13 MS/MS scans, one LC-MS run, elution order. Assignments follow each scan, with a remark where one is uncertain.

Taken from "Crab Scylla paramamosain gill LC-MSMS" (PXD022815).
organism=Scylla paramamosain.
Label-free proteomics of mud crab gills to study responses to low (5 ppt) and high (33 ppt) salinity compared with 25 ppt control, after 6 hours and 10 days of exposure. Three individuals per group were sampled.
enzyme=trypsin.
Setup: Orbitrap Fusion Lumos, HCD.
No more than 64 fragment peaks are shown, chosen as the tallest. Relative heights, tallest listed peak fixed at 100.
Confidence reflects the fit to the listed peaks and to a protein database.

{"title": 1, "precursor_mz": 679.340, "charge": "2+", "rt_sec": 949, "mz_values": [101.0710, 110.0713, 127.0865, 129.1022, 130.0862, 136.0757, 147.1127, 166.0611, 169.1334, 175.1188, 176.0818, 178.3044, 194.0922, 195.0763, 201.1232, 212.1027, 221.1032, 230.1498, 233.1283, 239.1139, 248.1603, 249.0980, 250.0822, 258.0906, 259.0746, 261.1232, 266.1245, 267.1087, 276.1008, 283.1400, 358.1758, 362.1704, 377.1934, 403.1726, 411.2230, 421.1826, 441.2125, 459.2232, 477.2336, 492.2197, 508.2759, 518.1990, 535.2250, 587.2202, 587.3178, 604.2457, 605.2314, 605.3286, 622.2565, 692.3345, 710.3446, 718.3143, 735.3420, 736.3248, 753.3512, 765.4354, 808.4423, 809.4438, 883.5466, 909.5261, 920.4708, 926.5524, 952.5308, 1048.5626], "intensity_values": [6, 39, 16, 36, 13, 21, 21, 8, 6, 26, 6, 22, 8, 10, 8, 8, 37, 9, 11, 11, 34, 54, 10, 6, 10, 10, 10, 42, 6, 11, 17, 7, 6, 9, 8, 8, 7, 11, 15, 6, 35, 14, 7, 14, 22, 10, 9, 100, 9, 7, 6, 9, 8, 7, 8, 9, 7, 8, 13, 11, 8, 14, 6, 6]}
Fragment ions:
m/z 110.0713: immonium H
m/z 129.1022: y1-H2O
m/z 130.0862: y1-NH3
m/z 136.0757: immonium Y
m/z 147.1127: y1
m/z 201.1232: internal SL
m/z 230.1498: y2-H2O
m/z 233.1283: internal PY-CO
m/z 239.1139: a2
m/z 248.1603: y2
m/z 249.0980: b2-H2O
m/z 261.1232: internal PY
m/z 267.1087: b2
m/z 358.1758: internal PPY
m/z 362.1704: internal PYT
m/z 411.2230: y3
m/z 421.1826: b3-NH3
m/z 459.2232: internal PPYT
m/z 508.2759: y4
m/z 535.2250: b4-H2O
m/z 587.3178: y5-H2O
m/z 605.3286: y5
m/z 622.2565: b5-H2O
m/z 735.3420: b6-H2O
m/z 736.3248: b6-NH3
m/z 753.3512: b6
m/z 920.4708: y8
Likeliest peptide: EHK[+43.0058]DSLPPYTK
Conf.: 0.90
Next best: none close
Neutral mass: 1356.665 Da

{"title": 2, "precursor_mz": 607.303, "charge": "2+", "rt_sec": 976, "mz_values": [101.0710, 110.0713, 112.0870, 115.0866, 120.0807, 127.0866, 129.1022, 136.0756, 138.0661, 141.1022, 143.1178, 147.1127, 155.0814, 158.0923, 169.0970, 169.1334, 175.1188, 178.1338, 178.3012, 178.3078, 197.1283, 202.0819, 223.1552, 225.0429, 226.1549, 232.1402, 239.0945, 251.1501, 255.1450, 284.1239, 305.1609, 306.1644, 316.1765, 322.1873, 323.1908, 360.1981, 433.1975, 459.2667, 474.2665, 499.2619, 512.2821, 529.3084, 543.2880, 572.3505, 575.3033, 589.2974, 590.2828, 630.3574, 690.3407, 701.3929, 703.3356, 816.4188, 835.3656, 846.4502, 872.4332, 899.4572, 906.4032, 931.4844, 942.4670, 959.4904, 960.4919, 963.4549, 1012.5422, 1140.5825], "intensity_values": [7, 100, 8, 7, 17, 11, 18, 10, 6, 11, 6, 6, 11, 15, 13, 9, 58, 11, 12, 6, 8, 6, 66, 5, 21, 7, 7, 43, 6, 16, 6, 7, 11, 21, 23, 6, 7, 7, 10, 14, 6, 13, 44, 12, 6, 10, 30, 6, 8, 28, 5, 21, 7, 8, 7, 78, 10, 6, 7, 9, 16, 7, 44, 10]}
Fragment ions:
m/z 101.0710: immonium Q
m/z 110.0713: immonium H
m/z 112.0870: immonium R-NH3
m/z 158.0923: y1-NH3
m/z 175.1188: y1
m/z 223.1552: a2
m/z 232.1402: y2
m/z 251.1501: b2
m/z 360.1981: y3
m/z 459.2667: y4
m/z 572.3505: y5
m/z 575.3033: prec-CH4SO 2+
m/z 701.3929: y6
m/z 816.4188: y7
m/z 899.4572: y8-CH4SO
m/z 963.4549: y8
m/z 1012.5422: y9-CH4SO
Likeliest peptide: HLM[+15.9949]N[+0.9840]ELVQGR
Conf.: 0.99
Next best: none close
Neutral mass: 1212.591 Da

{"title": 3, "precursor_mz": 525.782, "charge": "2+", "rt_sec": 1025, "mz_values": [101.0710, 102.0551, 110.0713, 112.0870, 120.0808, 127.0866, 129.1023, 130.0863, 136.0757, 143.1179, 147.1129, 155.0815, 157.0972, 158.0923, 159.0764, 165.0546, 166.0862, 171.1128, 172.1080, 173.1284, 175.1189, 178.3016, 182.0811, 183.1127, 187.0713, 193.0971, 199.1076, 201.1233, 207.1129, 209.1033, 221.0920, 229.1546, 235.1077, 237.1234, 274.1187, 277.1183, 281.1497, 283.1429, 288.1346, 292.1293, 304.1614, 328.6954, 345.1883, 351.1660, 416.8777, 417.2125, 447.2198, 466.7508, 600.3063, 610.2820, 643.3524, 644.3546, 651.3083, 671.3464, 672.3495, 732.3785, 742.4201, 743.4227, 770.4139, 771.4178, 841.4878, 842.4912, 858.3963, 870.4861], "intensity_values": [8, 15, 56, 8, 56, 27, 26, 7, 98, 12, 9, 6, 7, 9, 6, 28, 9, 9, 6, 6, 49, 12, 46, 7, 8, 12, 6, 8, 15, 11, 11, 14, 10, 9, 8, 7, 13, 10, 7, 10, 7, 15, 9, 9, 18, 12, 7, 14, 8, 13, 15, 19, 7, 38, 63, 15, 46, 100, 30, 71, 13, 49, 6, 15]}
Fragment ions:
m/z 112.0870: immonium R-NH3
m/z 136.0757: immonium Y
m/z 182.0811: y1
m/z 281.1497: y2
m/z 345.1883: b3
m/z 600.3063: b6
m/z 643.3524: a7
m/z 671.3464: b7
m/z 742.4201: a8
m/z 770.4139: b8
Likeliest peptide: TSRPGTAVVY
Conf.: 0.80
Next best: none close
Neutral mass: 1049.549 Da

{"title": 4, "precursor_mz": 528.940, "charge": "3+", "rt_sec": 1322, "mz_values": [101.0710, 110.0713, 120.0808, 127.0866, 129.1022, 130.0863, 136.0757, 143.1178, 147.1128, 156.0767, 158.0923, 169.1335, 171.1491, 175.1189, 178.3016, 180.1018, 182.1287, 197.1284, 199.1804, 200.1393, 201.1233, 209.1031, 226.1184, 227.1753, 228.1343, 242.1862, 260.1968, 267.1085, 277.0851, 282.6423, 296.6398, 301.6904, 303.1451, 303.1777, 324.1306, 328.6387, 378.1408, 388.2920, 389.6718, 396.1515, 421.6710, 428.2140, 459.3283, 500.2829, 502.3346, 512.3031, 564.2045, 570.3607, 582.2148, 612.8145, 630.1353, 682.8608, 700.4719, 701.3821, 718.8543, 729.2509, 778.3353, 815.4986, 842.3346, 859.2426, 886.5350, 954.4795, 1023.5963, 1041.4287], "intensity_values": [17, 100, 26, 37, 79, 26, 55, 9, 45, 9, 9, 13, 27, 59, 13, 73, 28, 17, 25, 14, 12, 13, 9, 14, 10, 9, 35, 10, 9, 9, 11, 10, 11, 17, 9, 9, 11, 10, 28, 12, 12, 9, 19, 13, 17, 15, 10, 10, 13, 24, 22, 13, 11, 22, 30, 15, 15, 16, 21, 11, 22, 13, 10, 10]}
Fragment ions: no ion series assigned
Likeliest peptide: unknown
Neutral mass: 1583.798 Da

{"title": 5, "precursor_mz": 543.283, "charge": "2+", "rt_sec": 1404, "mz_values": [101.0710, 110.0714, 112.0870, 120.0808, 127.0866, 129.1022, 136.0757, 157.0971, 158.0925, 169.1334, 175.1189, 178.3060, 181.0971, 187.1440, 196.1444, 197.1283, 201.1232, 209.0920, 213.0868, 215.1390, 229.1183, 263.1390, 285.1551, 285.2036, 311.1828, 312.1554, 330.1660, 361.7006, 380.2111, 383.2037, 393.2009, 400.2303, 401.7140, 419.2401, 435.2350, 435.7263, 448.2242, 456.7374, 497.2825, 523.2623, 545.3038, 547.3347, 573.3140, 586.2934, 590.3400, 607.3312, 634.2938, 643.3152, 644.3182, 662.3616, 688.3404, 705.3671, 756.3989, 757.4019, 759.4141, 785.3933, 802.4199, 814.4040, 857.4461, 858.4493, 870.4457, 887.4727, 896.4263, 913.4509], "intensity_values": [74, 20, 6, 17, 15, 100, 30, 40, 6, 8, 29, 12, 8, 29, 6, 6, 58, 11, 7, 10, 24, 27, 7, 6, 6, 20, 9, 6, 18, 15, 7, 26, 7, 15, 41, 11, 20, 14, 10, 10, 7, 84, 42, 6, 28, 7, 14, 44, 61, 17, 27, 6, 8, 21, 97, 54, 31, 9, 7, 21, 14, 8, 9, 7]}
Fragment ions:
m/z 112.0870: immonium R-NH3
m/z 158.0925: y1-NH3
m/z 175.1189: y1
m/z 201.1232: a2
m/z 229.1183: b2
m/z 312.1554: b3-H2O
m/z 330.1660: b3
m/z 383.2037: y4-NH3
m/z 400.2303: y4
m/z 586.2934: y6
m/z 643.3152: y7
m/z 756.3989: y8
m/z 857.4461: y9
Likeliest peptide: DITIGGEPAGR
Conf.: 0.99
Next best: none close
Neutral mass: 1084.551 Da

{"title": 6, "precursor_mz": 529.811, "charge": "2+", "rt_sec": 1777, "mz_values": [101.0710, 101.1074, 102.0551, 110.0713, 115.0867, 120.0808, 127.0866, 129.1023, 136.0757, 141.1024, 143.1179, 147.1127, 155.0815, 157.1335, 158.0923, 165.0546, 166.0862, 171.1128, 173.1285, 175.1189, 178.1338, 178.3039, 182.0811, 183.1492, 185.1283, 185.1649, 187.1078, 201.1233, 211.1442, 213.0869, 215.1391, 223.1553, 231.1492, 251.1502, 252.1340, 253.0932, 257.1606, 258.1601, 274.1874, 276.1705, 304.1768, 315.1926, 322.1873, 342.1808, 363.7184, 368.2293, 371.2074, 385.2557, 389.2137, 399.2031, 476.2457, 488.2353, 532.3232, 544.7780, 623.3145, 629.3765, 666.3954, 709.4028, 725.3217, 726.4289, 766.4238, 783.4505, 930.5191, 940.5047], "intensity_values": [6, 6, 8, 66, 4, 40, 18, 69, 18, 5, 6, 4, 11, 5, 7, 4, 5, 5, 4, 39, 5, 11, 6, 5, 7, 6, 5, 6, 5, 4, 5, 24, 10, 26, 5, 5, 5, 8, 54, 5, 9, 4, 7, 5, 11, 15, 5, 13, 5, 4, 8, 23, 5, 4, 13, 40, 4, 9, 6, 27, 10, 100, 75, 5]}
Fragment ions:
m/z 101.1074: a1
m/z 120.0808: immonium F
m/z 127.0866: internal GP-CO
m/z 155.0815: internal GP
m/z 158.0923: y1-NH3
m/z 175.1189: y1
m/z 183.1492: internal PI-CO
m/z 211.1442: internal PI
m/z 252.1340: internal GPP
m/z 258.1601: b2-H2O
m/z 276.1705: b2
m/z 315.1926: y5 2+
m/z 342.1808: internal PPF
m/z 363.7184: y6 2+
m/z 368.2293: y3-NH3
m/z 385.2557: y3
m/z 399.2031: internal FGPP
m/z 532.3232: y4
m/z 629.3765: y5
m/z 709.4028: y6-NH3
m/z 726.4289: y6
m/z 766.4238: y7-NH3
m/z 783.4505: y7
m/z 930.5191: y8
Likeliest peptide: KFGPPFPIR
Conf.: 0.99
Next best: none close
Neutral mass: 1057.607 Da

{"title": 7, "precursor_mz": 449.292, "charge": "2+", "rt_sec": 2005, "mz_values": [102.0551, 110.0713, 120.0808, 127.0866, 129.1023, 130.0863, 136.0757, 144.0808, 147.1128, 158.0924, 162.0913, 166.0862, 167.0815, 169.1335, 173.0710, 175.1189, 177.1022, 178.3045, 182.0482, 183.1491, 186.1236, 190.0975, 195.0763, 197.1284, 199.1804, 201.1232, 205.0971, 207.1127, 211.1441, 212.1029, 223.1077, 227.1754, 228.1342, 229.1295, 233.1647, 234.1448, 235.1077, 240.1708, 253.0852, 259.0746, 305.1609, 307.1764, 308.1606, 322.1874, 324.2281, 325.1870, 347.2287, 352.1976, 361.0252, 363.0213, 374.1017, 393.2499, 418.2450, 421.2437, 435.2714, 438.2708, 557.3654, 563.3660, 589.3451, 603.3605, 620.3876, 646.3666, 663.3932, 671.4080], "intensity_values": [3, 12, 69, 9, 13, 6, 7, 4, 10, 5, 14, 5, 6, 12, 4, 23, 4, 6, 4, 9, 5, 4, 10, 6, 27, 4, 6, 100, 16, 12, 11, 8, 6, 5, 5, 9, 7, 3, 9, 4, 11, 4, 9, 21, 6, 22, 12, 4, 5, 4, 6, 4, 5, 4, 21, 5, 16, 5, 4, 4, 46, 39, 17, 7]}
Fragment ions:
m/z 129.1023: y1-H2O
m/z 130.0863: y1-NH3
m/z 147.1128: y1
m/z 199.1804: a2
m/z 227.1754: b2
m/z 234.1448: y2
m/z 347.2287: y3
m/z 421.2437: b4-NH3
m/z 438.2708: b4
m/z 557.3654: y5
m/z 671.4080: y6
Likeliest peptide: ILNPLLSK
Conf.: 0.85
Next best: none close
Neutral mass: 896.569 Da

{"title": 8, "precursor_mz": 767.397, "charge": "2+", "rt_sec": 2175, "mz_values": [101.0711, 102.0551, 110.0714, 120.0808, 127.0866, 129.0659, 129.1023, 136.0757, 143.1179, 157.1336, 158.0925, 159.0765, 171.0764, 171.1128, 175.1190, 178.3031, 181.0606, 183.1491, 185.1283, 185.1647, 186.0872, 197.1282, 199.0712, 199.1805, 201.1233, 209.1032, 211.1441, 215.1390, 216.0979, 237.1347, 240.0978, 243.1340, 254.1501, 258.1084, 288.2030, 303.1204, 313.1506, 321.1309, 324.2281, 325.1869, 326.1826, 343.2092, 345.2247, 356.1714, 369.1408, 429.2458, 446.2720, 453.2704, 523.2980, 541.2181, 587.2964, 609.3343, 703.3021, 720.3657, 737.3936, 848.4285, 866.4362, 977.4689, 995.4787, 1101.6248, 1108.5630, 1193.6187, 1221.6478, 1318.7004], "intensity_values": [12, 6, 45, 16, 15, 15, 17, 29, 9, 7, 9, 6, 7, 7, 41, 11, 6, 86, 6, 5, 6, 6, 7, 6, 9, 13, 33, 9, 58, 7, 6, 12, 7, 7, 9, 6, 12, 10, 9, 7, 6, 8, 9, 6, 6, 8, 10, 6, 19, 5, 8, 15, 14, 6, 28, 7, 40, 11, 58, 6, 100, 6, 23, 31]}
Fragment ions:
m/z 101.0711: immonium Q
m/z 102.0551: immonium E
m/z 136.0757: immonium Y
m/z 143.1179: internal GL-CO
m/z 158.0925: y1-NH3
m/z 159.0765: internal TG
m/z 171.1128: internal GL
m/z 175.1190: y1
m/z 183.1491: internal PI-CO
m/z 199.0712: b2-NH3
m/z 211.1441: internal PI
m/z 215.1390: internal LE-CO
m/z 216.0979: b2
m/z 240.0978: internal EQ-H2O
m/z 243.1340: internal LE
m/z 258.1084: internal EQ
m/z 288.2030: y2
m/z 313.1506: b3
m/z 324.2281: internal PIL
m/z 325.1869: internal NPI
m/z 345.2247: y3
m/z 429.2458: y4-NH3
m/z 446.2720: y4
m/z 453.2704: internal PILE
m/z 609.3343: y5
m/z 720.3657: y6-NH3
m/z 737.3936: y6
m/z 848.4285: y7-H2O
m/z 866.4362: y7
m/z 977.4689: y8-H2O
m/z 995.4787: y8
m/z 1108.5630: y9
m/z 1221.6478: y10
m/z 1318.7004: y11
Likeliest peptide: TNPILEEQYTGLR
Conf.: 0.99
Next best: none close
Neutral mass: 1532.779 Da

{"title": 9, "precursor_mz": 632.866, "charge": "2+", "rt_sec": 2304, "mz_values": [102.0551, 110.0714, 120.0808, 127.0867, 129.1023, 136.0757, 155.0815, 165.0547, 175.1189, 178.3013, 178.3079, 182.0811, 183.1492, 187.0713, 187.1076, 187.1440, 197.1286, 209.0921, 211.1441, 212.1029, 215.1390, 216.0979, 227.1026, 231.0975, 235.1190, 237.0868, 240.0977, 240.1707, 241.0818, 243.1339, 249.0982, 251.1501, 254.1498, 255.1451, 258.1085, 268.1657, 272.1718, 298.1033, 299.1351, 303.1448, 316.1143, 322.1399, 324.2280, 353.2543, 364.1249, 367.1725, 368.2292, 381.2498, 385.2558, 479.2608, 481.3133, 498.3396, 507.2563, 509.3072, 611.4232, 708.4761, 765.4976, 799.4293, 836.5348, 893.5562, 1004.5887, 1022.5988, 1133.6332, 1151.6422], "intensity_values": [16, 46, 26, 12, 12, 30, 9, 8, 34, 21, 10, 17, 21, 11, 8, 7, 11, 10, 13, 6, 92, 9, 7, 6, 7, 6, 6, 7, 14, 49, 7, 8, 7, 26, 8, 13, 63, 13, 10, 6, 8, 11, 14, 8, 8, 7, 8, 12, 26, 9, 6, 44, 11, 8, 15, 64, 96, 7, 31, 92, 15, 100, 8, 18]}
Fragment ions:
m/z 102.0551: immonium E
m/z 127.0867: internal GP-CO
m/z 155.0815: internal GP
m/z 175.1189: y1
m/z 183.1492: internal PI-CO
m/z 187.0713: internal EG
m/z 211.1441: internal PI
m/z 215.1390: a2
m/z 240.0977: internal EGA-H2O
m/z 243.1339: b2
m/z 255.1451: y2-NH3
m/z 258.1085: internal EGA
m/z 268.1657: internal GPI
m/z 272.1718: y2
m/z 298.1033: internal EEG-H2O
m/z 316.1143: internal EEG
m/z 324.2280: internal PIL
m/z 368.2292: y3-NH3
m/z 381.2498: internal GPIL
m/z 385.2558: y3
m/z 481.3133: y4-NH3
m/z 498.3396: y4
m/z 611.4232: y5
m/z 708.4761: y6
m/z 765.4976: y7
m/z 836.5348: y8
m/z 893.5562: y9
m/z 1004.5887: y10-H2O
m/z 1022.5988: y10
m/z 1133.6332: y11-H2O
m/z 1151.6422: y11
Likeliest peptide: LEEGAGPILIPR
Conf.: 0.99
Next best: none close
Neutral mass: 1263.717 Da

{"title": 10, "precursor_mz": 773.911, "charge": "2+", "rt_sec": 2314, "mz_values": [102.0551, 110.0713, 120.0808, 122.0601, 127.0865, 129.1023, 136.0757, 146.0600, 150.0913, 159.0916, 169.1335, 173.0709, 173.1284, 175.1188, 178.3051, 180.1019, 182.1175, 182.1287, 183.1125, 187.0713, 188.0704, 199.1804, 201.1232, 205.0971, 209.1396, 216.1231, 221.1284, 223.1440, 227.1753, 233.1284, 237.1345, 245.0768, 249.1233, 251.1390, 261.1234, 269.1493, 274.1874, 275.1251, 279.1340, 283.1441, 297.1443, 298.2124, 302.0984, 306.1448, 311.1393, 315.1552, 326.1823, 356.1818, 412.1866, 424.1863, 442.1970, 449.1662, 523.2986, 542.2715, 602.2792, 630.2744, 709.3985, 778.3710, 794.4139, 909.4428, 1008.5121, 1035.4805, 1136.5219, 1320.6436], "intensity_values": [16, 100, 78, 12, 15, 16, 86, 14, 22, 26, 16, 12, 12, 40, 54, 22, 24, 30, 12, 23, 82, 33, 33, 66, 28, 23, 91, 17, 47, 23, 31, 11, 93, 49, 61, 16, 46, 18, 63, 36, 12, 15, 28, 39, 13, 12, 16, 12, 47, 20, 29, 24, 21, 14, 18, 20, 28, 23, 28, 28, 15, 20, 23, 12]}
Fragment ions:
m/z 102.0551: immonium E
m/z 136.0757: immonium Y
m/z 175.1188: y1
m/z 199.1804: a2
m/z 227.1753: b2
m/z 274.1874: y2
m/z 298.2124: b3
m/z 778.3710: y6
m/z 1035.4805: y8
m/z 1136.5219: y9
m/z 1320.6436: y11
Likeliest peptide: ILAITEQPYEDVR
Conf.: 0.85
Next best: none close
Neutral mass: 1545.807 Da

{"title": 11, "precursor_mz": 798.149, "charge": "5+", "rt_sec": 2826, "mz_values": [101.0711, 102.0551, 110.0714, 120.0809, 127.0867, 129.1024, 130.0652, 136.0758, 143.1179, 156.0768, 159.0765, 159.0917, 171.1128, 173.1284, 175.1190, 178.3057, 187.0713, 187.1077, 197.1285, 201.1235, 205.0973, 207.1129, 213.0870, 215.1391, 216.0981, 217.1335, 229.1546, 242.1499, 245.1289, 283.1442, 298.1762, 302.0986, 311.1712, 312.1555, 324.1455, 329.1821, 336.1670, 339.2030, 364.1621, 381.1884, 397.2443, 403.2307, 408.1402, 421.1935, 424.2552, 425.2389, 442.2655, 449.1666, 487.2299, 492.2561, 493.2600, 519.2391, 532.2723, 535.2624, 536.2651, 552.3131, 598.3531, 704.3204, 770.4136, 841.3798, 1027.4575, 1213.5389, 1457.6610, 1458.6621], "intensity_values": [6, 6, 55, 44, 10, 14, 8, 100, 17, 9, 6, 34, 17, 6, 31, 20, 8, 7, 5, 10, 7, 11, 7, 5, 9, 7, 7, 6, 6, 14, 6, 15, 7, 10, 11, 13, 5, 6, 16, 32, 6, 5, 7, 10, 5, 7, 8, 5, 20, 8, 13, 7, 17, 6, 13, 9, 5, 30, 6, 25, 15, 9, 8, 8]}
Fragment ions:
m/z 102.0551: immonium E
m/z 110.0714: immonium H
m/z 120.0809: immonium F
m/z 136.0758: immonium Y
m/z 143.1179: a2
m/z 159.0765: internal GE-CO
m/z 159.0917: immonium W
m/z 171.1128: b2
m/z 175.1190: y1
m/z 187.0713: internal GE
m/z 205.0973: internal FG
m/z 217.1335: internal FP-CO
m/z 245.1289: internal FP
m/z 302.0986: internal GED
m/z 324.1455: internal HW
m/z 403.2307: y3
m/z 421.1935: y7 2+
m/z 449.1666: internal FGED
m/z 532.2723: y4
m/z 704.3204: y6
m/z 841.3798: y7
m/z 1027.4575: y8
m/z 1213.5389: y9
m/z 1457.6610: y11
m/z 1458.6621: y11 iso1
Likeliest peptide: VAYFGEDIGMN[+0.9840]SHHVHWHM[+15.9949]DFPFWWHGDEIDR as its M+2 isotope
Conf.: 0.75
Next best: VAYFGEDIGMNSHHVHWHM[+15.9949]DFPFWWHGDEIDR as its M+3 isotope (confidence 0.05); VAYFGEDIGM[+15.9949]NSHHVHWHMDFPFWWHGDEIDR as its M+3 isotope (confidence 0.05)
Neutral mass: 3985.709 Da (M+2 peak)

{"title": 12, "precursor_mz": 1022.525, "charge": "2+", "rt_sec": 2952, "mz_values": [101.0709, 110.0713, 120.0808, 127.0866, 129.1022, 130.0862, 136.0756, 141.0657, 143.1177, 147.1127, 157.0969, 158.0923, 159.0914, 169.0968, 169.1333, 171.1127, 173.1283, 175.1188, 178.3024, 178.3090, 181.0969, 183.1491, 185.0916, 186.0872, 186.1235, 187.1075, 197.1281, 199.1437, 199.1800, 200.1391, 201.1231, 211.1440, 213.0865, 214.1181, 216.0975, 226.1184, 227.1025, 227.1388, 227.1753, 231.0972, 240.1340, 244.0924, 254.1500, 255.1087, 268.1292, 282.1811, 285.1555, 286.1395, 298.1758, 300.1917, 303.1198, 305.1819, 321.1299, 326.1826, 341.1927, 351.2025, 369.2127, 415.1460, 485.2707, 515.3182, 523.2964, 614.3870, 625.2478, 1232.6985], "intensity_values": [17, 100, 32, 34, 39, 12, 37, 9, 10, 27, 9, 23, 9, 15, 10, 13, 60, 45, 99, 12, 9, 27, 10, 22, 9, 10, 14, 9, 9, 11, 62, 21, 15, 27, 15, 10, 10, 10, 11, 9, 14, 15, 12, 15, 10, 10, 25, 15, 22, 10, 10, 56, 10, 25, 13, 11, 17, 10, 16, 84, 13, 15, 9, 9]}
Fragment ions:
m/z 129.1022: y1-H2O
m/z 130.0862: y1-NH3
m/z 147.1127: y1
m/z 173.1283: a2
m/z 200.1391: y2-H2O
m/z 201.1231: b2
m/z 282.1811: b3-H2O
m/z 285.1555: internal VNA
m/z 286.1395: internal AVD
m/z 298.1758: internal PIS
m/z 300.1917: b3
m/z 305.1819: y3
m/z 369.2127: internal PISA
m/z 485.2707: b5
m/z 515.3182: y5
m/z 614.3870: y6
Likeliest peptide: SLVNAVDDTTEVADVPISAK
Conf.: 0.90
Next best: none close
Neutral mass: 2043.035 Da

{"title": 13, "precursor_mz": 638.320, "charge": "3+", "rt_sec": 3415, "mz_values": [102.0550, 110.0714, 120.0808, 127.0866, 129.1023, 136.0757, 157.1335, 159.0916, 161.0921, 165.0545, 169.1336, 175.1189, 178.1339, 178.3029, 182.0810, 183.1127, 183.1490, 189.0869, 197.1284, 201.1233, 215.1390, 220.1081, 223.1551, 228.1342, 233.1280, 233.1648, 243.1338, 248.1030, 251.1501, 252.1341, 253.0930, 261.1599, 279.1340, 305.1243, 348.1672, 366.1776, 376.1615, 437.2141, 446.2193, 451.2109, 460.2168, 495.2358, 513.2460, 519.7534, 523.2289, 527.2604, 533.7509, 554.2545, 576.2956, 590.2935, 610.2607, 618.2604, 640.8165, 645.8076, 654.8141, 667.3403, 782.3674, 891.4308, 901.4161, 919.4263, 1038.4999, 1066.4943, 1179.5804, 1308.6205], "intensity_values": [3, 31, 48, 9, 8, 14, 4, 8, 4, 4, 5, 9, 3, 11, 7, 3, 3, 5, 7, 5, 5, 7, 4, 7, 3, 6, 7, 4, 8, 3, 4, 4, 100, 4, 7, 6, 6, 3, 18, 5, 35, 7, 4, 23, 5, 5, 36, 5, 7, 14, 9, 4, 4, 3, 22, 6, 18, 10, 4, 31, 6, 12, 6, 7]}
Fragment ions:
m/z 102.0550: immonium E
m/z 110.0714: immonium H
m/z 120.0808: immonium F
m/z 136.0757: immonium Y
m/z 161.0921: a2
m/z 169.1336: internal VP-CO
m/z 182.0810: y1
m/z 183.1127: internal SL-H2O
m/z 189.0869: b2
m/z 197.1284: internal VP
m/z 201.1233: internal SL
m/z 215.1390: internal LE-CO
m/z 223.1551: internal HL-CO
m/z 228.1342: internal IGG
m/z 233.1648: internal FL-CO
m/z 243.1338: internal LE
m/z 251.1501: internal HL
m/z 253.0930: internal DH
m/z 261.1599: internal FL
m/z 279.1340: y2
m/z 366.1776: internal LDH
m/z 451.2109: b8-H2O 2+
m/z 460.2168: b8 2+
m/z 513.2460: internal LDHF
m/z 527.2604: internal HFLE
m/z 533.7509: b9 2+
m/z 554.2545: b5
m/z 590.2935: b10 2+
m/z 645.8076: b11-H2O 2+
m/z 654.8141: b11 2+
m/z 667.3403: b6
m/z 782.3674: b7
m/z 891.4308: a8
m/z 901.4161: b8-H2O
m/z 919.4263: b8
m/z 1038.4999: a9
m/z 1066.4943: b9
m/z 1179.5804: b10
m/z 1308.6205: b11
Likeliest peptide: TSLDHLDHFLEIGGVPY
Conf.: 0.99
Next best: none close
Neutral mass: 1911.938 Da